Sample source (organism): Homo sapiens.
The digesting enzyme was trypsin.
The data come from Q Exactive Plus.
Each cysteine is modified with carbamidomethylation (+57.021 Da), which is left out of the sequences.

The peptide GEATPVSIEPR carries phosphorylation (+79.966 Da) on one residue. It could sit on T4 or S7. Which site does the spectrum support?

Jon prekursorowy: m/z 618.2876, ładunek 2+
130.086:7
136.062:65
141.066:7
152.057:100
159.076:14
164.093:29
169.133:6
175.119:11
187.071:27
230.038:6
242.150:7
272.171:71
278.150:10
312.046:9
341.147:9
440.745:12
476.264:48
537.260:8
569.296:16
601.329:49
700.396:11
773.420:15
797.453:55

The modification is located at T4, i.e. GEAT(+79.97)PVSIEPR. The modification must be on T4, not on S7, to fit y_5 at 601.329, y_6 at 700.396 and y_7 at 797.453.

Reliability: 0.99
Matched peaks: {"y_1 +R": 175.119, "y_2 +P": 272.171, "y_5 +SIE": 601.329, "y_6 +V": 700.396, "y_7 +P": 797.453, "b_2 +GE": 187.071, "y_8-H3PO4 2+": 440.745, "y_9-H3PO4 2+": 476.264, "b_4-H3PO4": 341.147, "b_6-H3PO4": 537.260, "a_2": 159.076, "precursor-H3PO4 2+": 569.296}